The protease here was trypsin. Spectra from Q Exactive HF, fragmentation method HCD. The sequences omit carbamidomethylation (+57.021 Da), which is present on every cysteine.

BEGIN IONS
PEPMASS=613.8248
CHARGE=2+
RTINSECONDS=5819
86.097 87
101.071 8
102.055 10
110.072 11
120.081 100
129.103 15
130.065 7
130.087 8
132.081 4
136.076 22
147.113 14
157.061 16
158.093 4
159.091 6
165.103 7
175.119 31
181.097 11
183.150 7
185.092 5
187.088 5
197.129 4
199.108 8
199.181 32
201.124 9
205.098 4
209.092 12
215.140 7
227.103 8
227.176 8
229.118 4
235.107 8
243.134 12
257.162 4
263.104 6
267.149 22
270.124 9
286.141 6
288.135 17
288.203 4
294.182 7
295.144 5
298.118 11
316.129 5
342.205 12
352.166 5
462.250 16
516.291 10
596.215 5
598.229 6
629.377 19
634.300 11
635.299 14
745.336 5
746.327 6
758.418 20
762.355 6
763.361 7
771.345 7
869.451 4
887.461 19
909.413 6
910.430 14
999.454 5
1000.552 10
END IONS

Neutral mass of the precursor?
The value is 1225.635 Da, the product of (m/z − 1.00728) and 2.

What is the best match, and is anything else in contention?
EPLEELNNLR
Conf.: secure, 99%
Other candidates: nothing close

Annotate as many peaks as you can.
ion	m/z
immonium L/I	86.097
a1	102.055
y1-NH3	158.093
y1	175.119
a2	199.108
b2-H2O	209.092
b2	227.103
y2	288.203
y4	516.291
y5	629.377
y6	758.418
y7-H2O	869.451
y7	887.461
y8	1000.552

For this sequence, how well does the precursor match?
The calculated m/z comes out at 613.8224, for an error of +3.9 ppm.